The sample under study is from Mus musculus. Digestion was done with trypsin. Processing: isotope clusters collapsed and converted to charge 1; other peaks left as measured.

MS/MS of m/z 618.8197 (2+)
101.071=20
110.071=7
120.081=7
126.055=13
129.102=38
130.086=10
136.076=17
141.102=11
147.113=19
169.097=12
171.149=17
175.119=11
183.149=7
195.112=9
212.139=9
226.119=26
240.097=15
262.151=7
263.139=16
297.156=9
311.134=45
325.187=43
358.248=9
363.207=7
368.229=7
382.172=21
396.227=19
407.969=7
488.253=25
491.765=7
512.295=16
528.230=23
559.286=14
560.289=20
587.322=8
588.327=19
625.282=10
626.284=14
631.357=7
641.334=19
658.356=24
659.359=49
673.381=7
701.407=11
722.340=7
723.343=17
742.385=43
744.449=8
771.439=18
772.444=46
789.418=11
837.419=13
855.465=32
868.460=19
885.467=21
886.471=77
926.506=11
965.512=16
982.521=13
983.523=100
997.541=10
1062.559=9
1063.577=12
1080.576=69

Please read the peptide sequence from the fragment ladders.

Precursor m/z = 618.8197, charge = 2+, neutral mass = 1235.625 Da.

Take water plus a proton (19.018) as the start and read the y series from the C-terminus:
y1 175.119: +156.101 = R
y2 262.151: +87.032 = S
y4 512.295: +250.144 = a gap that fits H + L/I (order open)
y5 641.334: +129.039 = E
y6 742.385: +101.051 = T
y7 855.465: +113.080 = L/I
y8 926.506: +71.041 = A
y9 997.541: +71.035 = A
MH+ exceeds the last y ion by 239.09, corresponding to an unresolved gap

b series, read from the N-terminus, beginning at a proton (1.007):
b ion 240.097: +239.090 = an unresolved gap
b ion 311.134: +71.037 = A
b ion 382.172: +71.038 = A

Partial sequence: {239.090}AALTE{250.144}SR. Each L may be isoleucine.

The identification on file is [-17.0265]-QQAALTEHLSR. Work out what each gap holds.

- [-17.0265]-QQ: calculated 239.091, observed 239.090
- HL: calculated 250.143, observed 250.144
The whole peptide comes to 1235.626 Da, against 1235.625 measured.

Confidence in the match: 99%
Peak annotations:
- y1 +R, 175.119
- y2 +S, 262.151
- y4 +HL, 512.295
- y5 +E, 641.334
- y6 +T, 742.385
- y7 +L, 855.465
- y8 +A, 926.506
- y9 +A, 997.541
- b2 +[-17.0265]-QQ, 240.097
- b3 +A, 311.134
- b4 +A, 382.172
- b9 2+, 488.253
- imm Q, 101.071
- imm H, 110.071